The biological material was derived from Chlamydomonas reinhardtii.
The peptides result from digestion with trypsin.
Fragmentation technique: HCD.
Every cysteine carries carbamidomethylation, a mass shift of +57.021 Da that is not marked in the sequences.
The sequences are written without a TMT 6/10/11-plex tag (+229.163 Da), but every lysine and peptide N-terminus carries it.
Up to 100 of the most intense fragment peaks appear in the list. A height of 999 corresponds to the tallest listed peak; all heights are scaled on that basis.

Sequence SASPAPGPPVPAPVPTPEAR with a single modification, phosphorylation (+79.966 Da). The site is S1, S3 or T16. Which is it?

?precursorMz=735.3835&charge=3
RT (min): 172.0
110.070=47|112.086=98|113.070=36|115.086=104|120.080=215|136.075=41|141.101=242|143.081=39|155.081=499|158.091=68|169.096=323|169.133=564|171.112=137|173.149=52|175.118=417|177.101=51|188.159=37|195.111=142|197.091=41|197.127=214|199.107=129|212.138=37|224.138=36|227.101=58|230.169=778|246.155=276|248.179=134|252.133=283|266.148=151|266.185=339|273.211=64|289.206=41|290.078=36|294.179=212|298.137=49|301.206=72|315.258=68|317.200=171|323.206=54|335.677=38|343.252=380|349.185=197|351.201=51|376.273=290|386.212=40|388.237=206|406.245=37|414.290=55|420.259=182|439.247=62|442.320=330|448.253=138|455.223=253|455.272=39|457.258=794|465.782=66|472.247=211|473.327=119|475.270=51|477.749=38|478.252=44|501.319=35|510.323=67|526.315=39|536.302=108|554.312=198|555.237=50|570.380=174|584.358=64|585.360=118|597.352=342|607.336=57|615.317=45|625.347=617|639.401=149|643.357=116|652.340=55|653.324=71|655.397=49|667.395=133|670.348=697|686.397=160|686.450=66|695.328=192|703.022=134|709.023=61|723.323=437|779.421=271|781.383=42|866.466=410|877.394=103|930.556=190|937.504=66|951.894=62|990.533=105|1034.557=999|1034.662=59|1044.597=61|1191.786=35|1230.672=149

Localized to S3: SAS[+79.9663]PAPGPPVPAPVPTPEAR. Fits S3, not S1: b1 at 317.200 and b2 at 388.237. Compatible with y6 at 670.348, b5 at 723.323 and y10 at 1034.557: S3. Not compatible: T16.

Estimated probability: 99%
Labelled peaks: 175.118 y1, 246.155 y2, 472.247 y4, 670.348 y6, 335.677 y6++, 866.466 y8, 937.504 y9, 1034.557 y10, 1230.672 y12, 317.200 b1, 388.237 b2, 555.237 b3, 723.323 b5, 877.394 b7, 158.091 y1-NH3, 455.223 y4-NH3, 652.340 y6-H2O, 653.324 y6-NH3, 457.258 b3-H3PO4, 554.312 b4-H3PO4, 625.347 b5-H3PO4, 779.421 b7-H3PO4, 289.206 a1, 695.328 a5, 252.133 PGP internal, 266.148 PAP internal, 294.179 PPV internal, 298.137 PEA internal, 349.185 PGPP internal, 351.201 GPPV internal, 448.253 PGPPV internal, 112.086 imm(R-NH3), 230.169 tag ion